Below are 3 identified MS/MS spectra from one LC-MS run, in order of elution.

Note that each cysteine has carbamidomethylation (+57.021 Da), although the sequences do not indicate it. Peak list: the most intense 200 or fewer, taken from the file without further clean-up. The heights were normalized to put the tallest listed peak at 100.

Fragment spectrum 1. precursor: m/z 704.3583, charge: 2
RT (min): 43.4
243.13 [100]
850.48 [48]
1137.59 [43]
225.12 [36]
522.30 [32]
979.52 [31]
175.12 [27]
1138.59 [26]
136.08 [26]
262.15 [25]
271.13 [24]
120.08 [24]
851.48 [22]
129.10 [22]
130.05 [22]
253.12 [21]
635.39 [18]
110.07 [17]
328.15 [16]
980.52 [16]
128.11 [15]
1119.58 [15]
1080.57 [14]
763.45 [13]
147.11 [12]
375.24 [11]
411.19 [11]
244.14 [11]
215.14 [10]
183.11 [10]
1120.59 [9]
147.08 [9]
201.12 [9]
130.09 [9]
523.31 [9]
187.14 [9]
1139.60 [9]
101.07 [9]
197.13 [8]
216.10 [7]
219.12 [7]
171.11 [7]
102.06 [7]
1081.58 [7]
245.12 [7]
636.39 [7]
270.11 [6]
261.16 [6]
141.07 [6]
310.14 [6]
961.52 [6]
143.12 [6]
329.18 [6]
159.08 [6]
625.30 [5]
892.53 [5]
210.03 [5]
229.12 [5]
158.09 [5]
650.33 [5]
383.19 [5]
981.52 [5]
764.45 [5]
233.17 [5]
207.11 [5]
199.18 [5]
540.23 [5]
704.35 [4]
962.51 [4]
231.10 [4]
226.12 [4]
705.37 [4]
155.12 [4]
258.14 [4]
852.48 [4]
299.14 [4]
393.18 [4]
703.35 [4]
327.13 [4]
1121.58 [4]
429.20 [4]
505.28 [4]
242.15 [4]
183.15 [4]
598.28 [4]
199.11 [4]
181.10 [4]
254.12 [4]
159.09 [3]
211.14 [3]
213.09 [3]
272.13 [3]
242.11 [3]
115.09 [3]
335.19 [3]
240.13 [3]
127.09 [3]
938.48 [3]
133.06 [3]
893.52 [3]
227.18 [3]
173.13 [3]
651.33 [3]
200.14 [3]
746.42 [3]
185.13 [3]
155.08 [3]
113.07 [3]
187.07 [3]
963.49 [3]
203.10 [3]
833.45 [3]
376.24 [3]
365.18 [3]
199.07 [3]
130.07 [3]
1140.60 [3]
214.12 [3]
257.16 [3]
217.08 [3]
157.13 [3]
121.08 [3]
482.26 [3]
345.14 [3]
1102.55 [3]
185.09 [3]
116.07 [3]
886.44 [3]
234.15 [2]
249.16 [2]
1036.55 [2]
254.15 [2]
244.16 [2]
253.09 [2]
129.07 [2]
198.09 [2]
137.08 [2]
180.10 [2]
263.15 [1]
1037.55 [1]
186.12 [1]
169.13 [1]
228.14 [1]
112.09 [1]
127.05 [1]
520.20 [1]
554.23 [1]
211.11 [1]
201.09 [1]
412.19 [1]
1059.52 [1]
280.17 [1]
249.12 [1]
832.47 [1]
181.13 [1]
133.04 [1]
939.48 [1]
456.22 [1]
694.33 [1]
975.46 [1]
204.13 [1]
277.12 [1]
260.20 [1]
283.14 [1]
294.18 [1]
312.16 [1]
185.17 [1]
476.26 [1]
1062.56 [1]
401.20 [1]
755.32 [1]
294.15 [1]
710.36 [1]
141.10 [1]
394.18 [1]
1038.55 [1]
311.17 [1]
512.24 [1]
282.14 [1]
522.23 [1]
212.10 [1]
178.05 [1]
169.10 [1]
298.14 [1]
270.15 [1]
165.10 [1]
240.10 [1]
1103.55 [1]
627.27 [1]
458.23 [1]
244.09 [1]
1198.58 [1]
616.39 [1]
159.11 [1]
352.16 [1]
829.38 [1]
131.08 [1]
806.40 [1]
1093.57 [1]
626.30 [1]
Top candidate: [+42.0106]-DLGTESQIFISR
Match probability: 99%
Cleavages seen: 10 of 11 | Observed mass: 1406.702 Da
Fragment annotation:
m/z 101.07: immonium Q
m/z 102.06: immonium E
m/z 112.09: immonium R-NH3
m/z 120.08: immonium F
m/z 121.08: immonium F iso1
m/z 130.05: a1
m/z 131.08: internal GT-CO
m/z 141.07: internal GT-H2O
m/z 143.12: internal LG-CO
m/z 158.09: y1-NH3
m/z 159.08: internal GT
m/z 171.11: internal LG
m/z 173.13: internal IS-CO
m/z 175.12: y1
m/z 183.11: internal IS-H2O
m/z 198.09: internal SQ-H2O
m/z 199.07: internal ES-H2O
m/z 201.12: internal IS
m/z 203.10: internal TE-CO
m/z 213.09: internal TE-H2O
m/z 216.10: internal SQ
m/z 217.08: internal ES
m/z 231.10: internal TE
m/z 233.17: internal IF-CO
m/z 242.15: internal QI
m/z 243.13: a2
m/z 244.14: a2 iso1
m/z 245.12: y2-NH3
m/z 253.12: b2-H2O
m/z 254.12: b2-H2O iso1
m/z 261.16: internal IF
m/z 262.15: y2
m/z 263.15: y2 iso1
m/z 271.13: b2
m/z 272.13: b2 iso1
m/z 310.14: b3-H2O
m/z 311.17: internal SQI-H2O
m/z 327.13: internal ESQ-H2O
m/z 328.15: b3
m/z 329.18: internal SQI
m/z 345.14: internal ESQ
m/z 375.24: y3
m/z 376.24: y3 iso1
m/z 401.20: a4
m/z 411.19: b4-H2O
m/z 412.19: b4-H2O iso1
m/z 429.20: b4
m/z 505.28: y4-NH3
m/z 522.30: y4
m/z 523.31: y4 iso1
m/z 540.23: b5-H2O
m/z 635.39: y5
m/z 636.39: y5 iso1
m/z 746.42: y6-NH3
m/z 755.32: b7-H2O
m/z 763.45: y6
m/z 832.47: y7-H2O
m/z 833.45: y7-NH3
m/z 850.48: y7
m/z 851.48: y7 iso1
m/z 961.52: y8-H2O
m/z 979.52: y8
m/z 980.52: y8 iso1
m/z 981.52: y8 iso2
m/z 1062.56: y9-H2O
m/z 1080.57: y9
m/z 1119.58: y10-H2O
m/z 1120.59: y10-H2O iso1
m/z 1121.58: y10-H2O iso2
m/z 1137.59: y10
m/z 1138.59: y10 iso1
m/z 1139.60: y10 iso2
m/z 1140.60: y10 iso3

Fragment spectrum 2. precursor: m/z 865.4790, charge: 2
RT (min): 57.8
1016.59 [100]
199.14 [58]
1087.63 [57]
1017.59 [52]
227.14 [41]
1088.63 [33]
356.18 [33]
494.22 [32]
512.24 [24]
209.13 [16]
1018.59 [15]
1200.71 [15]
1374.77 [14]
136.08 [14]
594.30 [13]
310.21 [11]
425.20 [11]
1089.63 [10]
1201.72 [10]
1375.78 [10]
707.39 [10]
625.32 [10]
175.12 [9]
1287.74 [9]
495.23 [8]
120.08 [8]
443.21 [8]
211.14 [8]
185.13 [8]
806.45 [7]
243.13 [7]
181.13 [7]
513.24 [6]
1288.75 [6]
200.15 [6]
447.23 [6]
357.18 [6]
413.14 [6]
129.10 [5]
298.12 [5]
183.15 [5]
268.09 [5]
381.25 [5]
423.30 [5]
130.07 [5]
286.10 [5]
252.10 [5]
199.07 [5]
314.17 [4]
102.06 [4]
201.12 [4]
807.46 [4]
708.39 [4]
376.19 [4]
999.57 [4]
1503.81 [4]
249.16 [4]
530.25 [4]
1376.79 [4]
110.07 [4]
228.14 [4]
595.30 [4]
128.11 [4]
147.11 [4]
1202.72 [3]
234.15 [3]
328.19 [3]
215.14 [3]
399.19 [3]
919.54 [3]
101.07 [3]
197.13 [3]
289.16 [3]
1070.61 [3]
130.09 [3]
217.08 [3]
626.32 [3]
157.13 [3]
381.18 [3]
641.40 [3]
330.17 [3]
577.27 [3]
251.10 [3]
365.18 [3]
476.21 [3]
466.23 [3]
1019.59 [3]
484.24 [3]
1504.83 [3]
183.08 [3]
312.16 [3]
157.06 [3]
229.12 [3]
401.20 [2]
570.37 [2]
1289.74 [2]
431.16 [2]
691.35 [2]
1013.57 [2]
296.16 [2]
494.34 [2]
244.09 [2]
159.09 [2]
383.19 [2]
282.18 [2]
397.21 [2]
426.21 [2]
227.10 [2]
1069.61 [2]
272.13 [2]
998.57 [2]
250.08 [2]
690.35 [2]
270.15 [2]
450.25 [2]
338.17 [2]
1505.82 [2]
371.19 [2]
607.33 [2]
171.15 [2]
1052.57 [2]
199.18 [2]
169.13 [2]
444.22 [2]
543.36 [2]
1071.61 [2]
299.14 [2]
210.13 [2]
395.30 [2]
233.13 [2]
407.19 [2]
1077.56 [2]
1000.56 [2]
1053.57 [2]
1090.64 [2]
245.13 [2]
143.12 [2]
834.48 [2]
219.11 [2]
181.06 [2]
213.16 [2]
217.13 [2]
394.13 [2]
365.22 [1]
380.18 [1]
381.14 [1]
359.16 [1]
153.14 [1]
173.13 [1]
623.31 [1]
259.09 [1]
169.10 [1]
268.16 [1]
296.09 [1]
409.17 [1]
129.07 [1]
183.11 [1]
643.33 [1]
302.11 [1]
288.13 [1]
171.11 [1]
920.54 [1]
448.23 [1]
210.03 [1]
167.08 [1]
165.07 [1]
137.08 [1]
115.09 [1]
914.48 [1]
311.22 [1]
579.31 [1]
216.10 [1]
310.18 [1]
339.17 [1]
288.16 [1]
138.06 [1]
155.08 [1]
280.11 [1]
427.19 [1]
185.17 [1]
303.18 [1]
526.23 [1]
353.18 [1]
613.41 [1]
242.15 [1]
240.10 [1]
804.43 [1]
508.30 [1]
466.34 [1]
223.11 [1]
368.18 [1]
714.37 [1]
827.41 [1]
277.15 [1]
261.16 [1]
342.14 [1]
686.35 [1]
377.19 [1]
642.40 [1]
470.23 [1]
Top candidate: [+42.0106]-ALESSIAPIVIFASNR
Match probability: 99%
Cleavages seen: 14 of 15 | Observed mass: 1728.943 Da
Fragment annotation:
m/z 102.06: immonium E
m/z 120.08: immonium F
m/z 157.13: internal IA-CO
m/z 169.10: internal AP
m/z 173.13: internal SI-CO
m/z 175.12: y1
m/z 183.11: internal SI-H2O
m/z 183.15: internal PI-CO
m/z 185.13: internal IA
m/z 185.17: internal IV-CO
m/z 199.07: internal ES-H2O
m/z 199.14: a2
m/z 200.15: a2 iso1
m/z 201.12: internal SI
m/z 209.13: b2-H2O
m/z 210.13: b2-H2O iso1
m/z 211.14: internal PI
m/z 213.16: internal IV
m/z 215.14: internal LE-CO
m/z 217.08: internal ES
m/z 219.11: internal FA
m/z 227.14: b2
m/z 228.14: b2 iso1
m/z 243.13: internal LE
m/z 261.16: internal IF
m/z 272.13: y2-NH3
m/z 282.18: internal IAP
m/z 289.16: y2
m/z 310.21: internal PIV
m/z 311.22: internal PIV iso1
m/z 312.16: internal LES-H2O
m/z 328.19: a3
m/z 330.17: internal LES
m/z 338.17: b3-H2O
m/z 356.18: b3
m/z 357.18: b3 iso1
m/z 359.16: y3-NH3
m/z 376.19: y3
m/z 381.25: internal APIV
m/z 423.30: internal PIVI
m/z 425.20: b4-H2O
m/z 426.21: b4-H2O iso1
m/z 443.21: b4
m/z 444.22: b4 iso1
m/z 447.23: y4
m/z 448.23: y4 iso1
m/z 512.24: b5-H2O
m/z 513.24: b5-H2O iso1
m/z 530.25: b5
m/z 570.37: internal PIVIF
m/z 577.27: y5-NH3
m/z 594.30: y5
m/z 595.30: y5 iso1
m/z 625.32: b6-H2O
m/z 626.32: b6-H2O iso1
m/z 641.40: internal PIVIFA
m/z 642.40: internal PIVIFA iso1
m/z 643.33: b6
m/z 690.35: y6-NH3
m/z 707.39: y6
m/z 708.39: y6 iso1
m/z 714.37: b7
m/z 806.45: y7
m/z 807.46: y7 iso1
m/z 919.54: y8
m/z 920.54: y8 iso1
m/z 998.57: y9-H2O
m/z 1016.59: y9
m/z 1017.59: y9 iso1
m/z 1018.59: y9 iso2
m/z 1019.59: y9 iso3
m/z 1069.61: y10-H2O
m/z 1087.63: y10
m/z 1088.63: y10 iso1
m/z 1089.63: y10 iso2
m/z 1090.64: y10 iso3
m/z 1200.71: y11
m/z 1201.72: y11 iso1
m/z 1202.72: y11 iso2
m/z 1287.74: y12
m/z 1288.75: y12 iso1
m/z 1289.74: y12 iso2
m/z 1374.77: y13
m/z 1375.78: y13 iso1
m/z 1376.79: y13 iso2
m/z 1503.81: y14
m/z 1504.83: y14 iso1
m/z 1505.82: y14 iso2

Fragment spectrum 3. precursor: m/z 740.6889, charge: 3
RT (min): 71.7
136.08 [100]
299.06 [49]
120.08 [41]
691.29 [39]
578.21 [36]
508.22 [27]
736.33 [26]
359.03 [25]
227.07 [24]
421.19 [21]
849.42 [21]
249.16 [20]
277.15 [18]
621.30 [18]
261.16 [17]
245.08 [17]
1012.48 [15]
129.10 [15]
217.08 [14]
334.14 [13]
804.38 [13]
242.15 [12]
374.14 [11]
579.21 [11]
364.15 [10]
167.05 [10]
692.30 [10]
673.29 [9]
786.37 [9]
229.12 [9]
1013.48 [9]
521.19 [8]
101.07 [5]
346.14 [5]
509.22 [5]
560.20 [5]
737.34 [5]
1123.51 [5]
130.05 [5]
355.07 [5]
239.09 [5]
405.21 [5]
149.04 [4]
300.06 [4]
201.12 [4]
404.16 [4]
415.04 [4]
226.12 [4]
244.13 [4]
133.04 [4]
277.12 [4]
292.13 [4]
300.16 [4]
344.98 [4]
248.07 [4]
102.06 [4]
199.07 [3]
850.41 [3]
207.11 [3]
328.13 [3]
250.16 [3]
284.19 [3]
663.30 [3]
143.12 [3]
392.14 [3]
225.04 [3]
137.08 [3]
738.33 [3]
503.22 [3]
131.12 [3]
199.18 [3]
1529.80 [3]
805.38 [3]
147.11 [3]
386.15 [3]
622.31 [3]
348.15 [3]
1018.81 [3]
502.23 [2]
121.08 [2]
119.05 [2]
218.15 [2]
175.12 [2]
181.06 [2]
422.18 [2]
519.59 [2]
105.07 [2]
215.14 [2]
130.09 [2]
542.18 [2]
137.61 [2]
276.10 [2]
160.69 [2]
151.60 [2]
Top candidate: [+42.0106]-DSFEGLLYLQYLDLSCNK
Match probability: 99%
Cleavages seen: 14 of 17 | Observed mass: 2219.045 Da
Fragment annotation:
m/z 101.07: immonium Q
m/z 102.06: immonium E
m/z 120.08: immonium F
m/z 121.08: immonium F iso1
m/z 129.10: y1-H2O
m/z 130.05: a1
m/z 130.09: y1-NH3
m/z 133.04: immonium C(cam)
m/z 136.08: immonium Y
m/z 137.08: immonium Y iso1
m/z 147.11: y1
m/z 201.12: internal LS
m/z 217.08: a2
m/z 227.07: b2-H2O
m/z 229.12: internal LD
m/z 242.15: internal LQ
m/z 244.13: y2-NH3
m/z 245.08: b2
m/z 248.07: internal SC
m/z 249.16: internal LY-CO
m/z 250.16: internal LY-CO iso1
m/z 261.16: y2
m/z 277.12: internal FE
m/z 277.15: internal LY
m/z 292.13: internal QY
m/z 300.16: internal EGL
m/z 334.14: internal FEG
m/z 364.15: a3
m/z 374.14: b3-H2O
m/z 392.14: b3
m/z 404.16: y3-NH3
m/z 405.21: internal YLQ
m/z 421.19: y3
m/z 508.22: y4
m/z 509.22: y4 iso1
m/z 521.19: b4
m/z 560.20: b5-H2O
m/z 578.21: b5
m/z 579.21: b5 iso1
m/z 621.30: y5
m/z 622.31: y5 iso1
m/z 663.30: a6
m/z 673.29: b6-H2O
m/z 691.29: b6
m/z 692.30: b6 iso1
m/z 736.33: y6
m/z 737.34: y6 iso1
m/z 786.37: b7-H2O
m/z 804.38: b7
m/z 805.38: b7 iso1
m/z 849.42: y7
m/z 1012.48: y8
m/z 1013.48: y8 iso1
m/z 1123.51: y9-NH3

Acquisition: In terms of species, the sample is from Homo sapiens. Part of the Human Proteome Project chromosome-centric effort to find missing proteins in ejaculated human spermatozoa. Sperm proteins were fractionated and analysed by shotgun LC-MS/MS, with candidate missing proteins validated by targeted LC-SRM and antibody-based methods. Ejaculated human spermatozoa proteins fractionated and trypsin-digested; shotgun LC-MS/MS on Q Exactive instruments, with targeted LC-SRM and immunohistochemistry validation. Conditions of this sample: material: ejaculated spermatozoa. Proteins were proteolysed with trypsin. MS2 fragmentation method: HCD.